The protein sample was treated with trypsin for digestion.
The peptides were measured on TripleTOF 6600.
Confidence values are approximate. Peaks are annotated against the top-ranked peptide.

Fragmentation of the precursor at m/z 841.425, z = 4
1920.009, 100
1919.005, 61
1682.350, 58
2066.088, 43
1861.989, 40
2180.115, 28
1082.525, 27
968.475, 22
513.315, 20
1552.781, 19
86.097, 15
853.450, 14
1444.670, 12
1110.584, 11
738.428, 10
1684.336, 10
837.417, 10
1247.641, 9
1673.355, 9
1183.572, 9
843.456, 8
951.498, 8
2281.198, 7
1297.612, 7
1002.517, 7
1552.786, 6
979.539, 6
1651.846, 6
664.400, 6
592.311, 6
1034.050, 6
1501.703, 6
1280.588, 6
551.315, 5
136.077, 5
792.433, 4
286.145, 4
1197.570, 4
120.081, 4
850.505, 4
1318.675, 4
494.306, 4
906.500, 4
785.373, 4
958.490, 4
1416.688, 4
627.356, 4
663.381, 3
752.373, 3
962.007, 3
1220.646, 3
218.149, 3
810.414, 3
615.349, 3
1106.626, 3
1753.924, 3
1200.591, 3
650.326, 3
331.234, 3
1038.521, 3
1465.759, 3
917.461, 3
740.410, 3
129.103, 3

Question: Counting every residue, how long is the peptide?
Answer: 31 residues.

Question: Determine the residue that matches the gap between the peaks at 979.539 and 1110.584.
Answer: They sit 131.045 apart, and that matches methionine (M) (residue mass 131.040).

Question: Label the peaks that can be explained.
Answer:
1920.009 y18+ 13C
1919.005 y18+
2066.088 y19+
1861.989 y17+
2180.115 y20+
1082.525 b10+
968.475 b9+
513.315 b5+
1552.781 y14+
86.097 imm. L/I
853.450 b8+
1444.670 b13+
1110.584 y10+
738.428 b7+
837.417 y23+++
1247.641 y11+
1183.572 b11+
951.498 y18-NH3++
2281.198 y21+
1297.612 b12+
979.539 y9+
1651.846 y15+
664.400 y6+
1501.703 b14+
1280.588 b12-NH3+
551.315 y5+
136.077 imm. Y
120.081 imm. F
850.505 y8+
1318.675 y12+
494.306 y4+
1416.688 y26-H2O++
218.149 y2+
615.349 PLVSFA internal
331.234 y3+
1465.759 y13+
129.103 y1-H2O+

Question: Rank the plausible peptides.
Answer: IRVGSPQDDNTNFGPLVSFAHMESVLGYIAK
How sure: firm, 99%
Not ruled out: none

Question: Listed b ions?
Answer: b5, b7, b8, b9, b10, b11, b12, b13 and b14.

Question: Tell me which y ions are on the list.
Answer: y2, y3, y4, y5, y6, y8, y9, y10, y11, y12, y13, y14, y15, y17, y18, y19, y20, y21 and y23.